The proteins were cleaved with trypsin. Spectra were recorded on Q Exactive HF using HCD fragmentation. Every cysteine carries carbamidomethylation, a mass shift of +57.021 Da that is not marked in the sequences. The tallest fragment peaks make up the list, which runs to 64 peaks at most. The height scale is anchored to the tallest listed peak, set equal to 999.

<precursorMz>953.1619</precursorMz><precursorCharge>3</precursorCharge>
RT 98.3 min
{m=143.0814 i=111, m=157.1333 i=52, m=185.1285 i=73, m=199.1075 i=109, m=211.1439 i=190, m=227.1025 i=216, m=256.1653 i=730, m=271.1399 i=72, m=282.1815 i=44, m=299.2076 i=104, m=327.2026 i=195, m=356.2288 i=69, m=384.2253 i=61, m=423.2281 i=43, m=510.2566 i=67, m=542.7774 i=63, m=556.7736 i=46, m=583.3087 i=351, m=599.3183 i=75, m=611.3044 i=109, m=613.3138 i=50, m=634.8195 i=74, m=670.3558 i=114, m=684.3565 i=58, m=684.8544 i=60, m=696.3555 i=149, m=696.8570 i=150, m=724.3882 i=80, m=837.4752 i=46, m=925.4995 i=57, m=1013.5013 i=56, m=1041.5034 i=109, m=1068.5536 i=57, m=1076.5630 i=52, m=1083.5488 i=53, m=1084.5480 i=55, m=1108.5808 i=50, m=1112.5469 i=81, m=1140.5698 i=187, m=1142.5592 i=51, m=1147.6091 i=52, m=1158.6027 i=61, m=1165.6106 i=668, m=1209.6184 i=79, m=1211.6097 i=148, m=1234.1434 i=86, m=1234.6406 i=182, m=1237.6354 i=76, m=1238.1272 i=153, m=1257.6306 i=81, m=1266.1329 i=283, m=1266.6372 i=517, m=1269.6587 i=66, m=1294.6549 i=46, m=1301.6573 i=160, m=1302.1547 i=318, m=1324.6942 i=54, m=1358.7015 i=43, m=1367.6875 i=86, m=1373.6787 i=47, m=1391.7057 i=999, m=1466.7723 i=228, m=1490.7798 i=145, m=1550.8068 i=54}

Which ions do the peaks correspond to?
y(3) = 423.2281; y(4) = 510.2566; y(5) = 611.3044; y(6) = 724.3882; y(7) = 837.4752; y(10) = 1068.5536; y(11) = 1165.6106; y(11)^2+ = 583.3087; y(12) = 1294.6549; y(13) = 1391.7057; y(13)^2+ = 696.3555; y(14) = 1490.7798; y(21)^2+ = 1158.6027; y(23)^2+ = 1237.6354; y(24)^2+ = 1266.1329; y(25)^2+ = 1301.6573; b(2) = 143.0814; b(3) = 256.1653; b(4) = 327.2026; b(5) = 384.2253; b(13)^2+ = 634.8195; b(14) = 1367.6875; b(14)^2+ = 684.3565; b(15) = 1466.7723; y(11)-H2O = 1147.6091; y(24)-CH4SO^2+ = 1234.1434; y(24)-NH3^2+ = 1257.6306; y(25)-CH4SO^2+ = 1269.6587; a(4) = 299.2076; a(5) = 356.2288; int. AL-CO = 157.1333; int. AL = 185.1285; int. PE-CO = 199.1075; int. PE = 227.1025; b(14)^2+ isotope = 684.8544; y(13)^2+ isotope = 696.8570; y(24)-CH4SO^2+ isotope = 1234.6406; y(23)^2+ isotope = 1238.1272; y(24)^2+ isotope = 1266.6372; y(25)^2+ isotope = 1302.1547

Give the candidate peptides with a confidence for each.
AALAGGTTM(ox)IIDHVVPEPGSSLLTSFEK
How sure: 99%
Other possibilities: none in contention

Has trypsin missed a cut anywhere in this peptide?
No missed cleavages.

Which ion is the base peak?
m/z 1391.7057: y(13), the last 13 residues (PEPGSSLLTSFEK), charge 1+.

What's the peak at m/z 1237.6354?
The identity of the m/z 1237.6354 peak is y(23)^2+: the last 23 residues (GTTMIIDHVVPEPGSSLLTSFEK), charge 2+.

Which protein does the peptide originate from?
Dihydropyrimidinase-related protein 1 (CRMP1, A0AAA9TEG5), residues 209 to 236.